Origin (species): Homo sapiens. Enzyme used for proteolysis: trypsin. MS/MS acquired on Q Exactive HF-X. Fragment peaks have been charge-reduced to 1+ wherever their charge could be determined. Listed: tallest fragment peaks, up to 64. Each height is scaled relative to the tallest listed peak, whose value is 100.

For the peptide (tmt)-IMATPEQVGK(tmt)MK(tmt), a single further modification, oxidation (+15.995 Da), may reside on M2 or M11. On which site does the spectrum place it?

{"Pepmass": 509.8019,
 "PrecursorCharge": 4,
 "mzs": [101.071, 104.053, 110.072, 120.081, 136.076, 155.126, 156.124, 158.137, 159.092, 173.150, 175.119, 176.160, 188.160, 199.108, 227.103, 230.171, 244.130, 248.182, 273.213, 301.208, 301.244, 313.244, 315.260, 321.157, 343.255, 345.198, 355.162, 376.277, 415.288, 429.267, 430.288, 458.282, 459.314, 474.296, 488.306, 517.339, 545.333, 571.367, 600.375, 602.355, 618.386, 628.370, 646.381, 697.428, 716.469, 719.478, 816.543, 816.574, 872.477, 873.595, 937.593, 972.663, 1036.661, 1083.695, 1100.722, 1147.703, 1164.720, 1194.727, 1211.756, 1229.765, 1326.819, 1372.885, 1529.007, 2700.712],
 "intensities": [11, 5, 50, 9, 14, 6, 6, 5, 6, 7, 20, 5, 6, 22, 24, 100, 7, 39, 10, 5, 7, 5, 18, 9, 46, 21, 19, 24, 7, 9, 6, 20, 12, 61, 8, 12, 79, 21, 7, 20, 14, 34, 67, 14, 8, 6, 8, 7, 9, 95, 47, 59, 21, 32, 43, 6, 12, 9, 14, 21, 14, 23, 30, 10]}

Assigned site M11: (tmt)-IMATPEQVGK(tmt)M(ox)K(tmt). M11 accounts for b2 at 474.296, b3 at 545.333 and b4 at 646.381, which M2 cannot do.

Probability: 99%
Fragment assignments:
- imm(Q), 101.071
- imm(M), 104.053
- whole tag, 230.171
- a1, 315.260
- b1, 343.255
- int(PEQ), 355.162
- y1, 376.277
- y2-64, 459.314
- b2, 474.296
- a3, 517.339
- b3, 545.333
- a4, 618.386
- b4-18, 628.370
- b4, 646.381
- y3-64, 816.574
- b6, 872.477
- y4-64, 873.595
- y4, 937.593
- y5-64, 972.663
- y5, 1036.661
- y6-64, 1100.722
- y6-17, 1147.703
- y6, 1164.720
- y7-64, 1229.765
- y8-64, 1326.819